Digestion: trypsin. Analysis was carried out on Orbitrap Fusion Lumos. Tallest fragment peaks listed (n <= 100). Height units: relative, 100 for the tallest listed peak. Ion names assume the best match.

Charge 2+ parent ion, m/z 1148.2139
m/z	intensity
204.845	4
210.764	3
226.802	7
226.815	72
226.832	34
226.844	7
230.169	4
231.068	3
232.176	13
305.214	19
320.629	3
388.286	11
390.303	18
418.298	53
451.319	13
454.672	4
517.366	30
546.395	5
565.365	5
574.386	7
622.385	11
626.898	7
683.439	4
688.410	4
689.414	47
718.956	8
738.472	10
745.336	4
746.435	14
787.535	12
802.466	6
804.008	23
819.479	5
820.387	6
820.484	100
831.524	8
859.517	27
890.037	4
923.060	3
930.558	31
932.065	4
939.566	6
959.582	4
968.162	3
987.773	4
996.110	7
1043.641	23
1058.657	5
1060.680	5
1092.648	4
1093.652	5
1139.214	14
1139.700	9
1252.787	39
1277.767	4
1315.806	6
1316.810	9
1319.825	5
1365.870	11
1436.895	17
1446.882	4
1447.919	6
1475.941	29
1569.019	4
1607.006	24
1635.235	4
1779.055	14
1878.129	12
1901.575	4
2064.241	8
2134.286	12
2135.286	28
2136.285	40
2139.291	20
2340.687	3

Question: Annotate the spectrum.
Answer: 451.319 is y1 +K[TMTpro] | 565.365 is y2 +N | 622.385 is y3 +G | 820.484 is y5 +PT | 1252.787 is y6 +K[TMTpro] | 1365.870 is y7 +I | 683.439 is y7++ | 1436.895 is y8 +A | 718.956 is y8++ | 1607.006 is y10 +GI | 804.008 is y10++ | 1779.055 is y12 +GD | 890.037 is y12++ | 1878.129 is y13 +V | 939.566 is y13++ | 418.298 is b1 +[TMTpro]-I | 517.366 is b2 +V | 574.386 is b3 +G | 689.414 is b4 +D | 746.435 is b5 +G | 859.517 is b6 +I | 930.558 is b7 +A | 1043.641 is b8 +I | 1475.941 is b9 +K[TMTpro] | 738.472 is b9++ | 923.060 is b13++ | 802.466 is y5-H2O | 390.303 is a1 | 546.395 is a3 | 831.524 is a6 | 1139.214 is precursor-H2O++ | 1139.700 is precursor-NH3++ | 305.214 is tag ion

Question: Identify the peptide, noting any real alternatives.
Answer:
1. [TMTpro]-IVGDGIAIK[TMTpro]PTGNK[TMTpro] (prob. 99%)